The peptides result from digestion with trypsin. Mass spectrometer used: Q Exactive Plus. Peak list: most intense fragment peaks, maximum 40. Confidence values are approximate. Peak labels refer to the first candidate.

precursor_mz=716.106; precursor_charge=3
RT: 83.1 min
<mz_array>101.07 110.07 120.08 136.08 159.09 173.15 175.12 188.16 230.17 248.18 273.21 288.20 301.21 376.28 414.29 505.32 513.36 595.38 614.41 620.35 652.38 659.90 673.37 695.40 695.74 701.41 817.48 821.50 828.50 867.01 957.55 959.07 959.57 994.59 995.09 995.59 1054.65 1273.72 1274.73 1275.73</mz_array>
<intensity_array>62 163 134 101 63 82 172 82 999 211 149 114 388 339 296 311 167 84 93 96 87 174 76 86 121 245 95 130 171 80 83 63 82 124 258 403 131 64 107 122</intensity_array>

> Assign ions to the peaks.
{"cleaved tag": 230.17, "a1": 273.21, "b1": 301.21, "y1": 376.28, "b2": 414.29, "y2": 505.32, "b3": 513.36, "y6 2+": 595.38, "b4": 614.41, "y3": 620.35, "y7 2+": 659.90, "y10 2+": 817.48, "b11 2+": 821.50, "b6": 828.50, "y11 2+": 867.01, "b7": 957.55}

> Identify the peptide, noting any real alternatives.
#1 [TMT6plex]-ALVTVDEVLK[TMT6plex]DEK[TMT6plex], probability 99%

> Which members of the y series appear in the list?
y1, y2, y3, y6, y7, y10 and y11.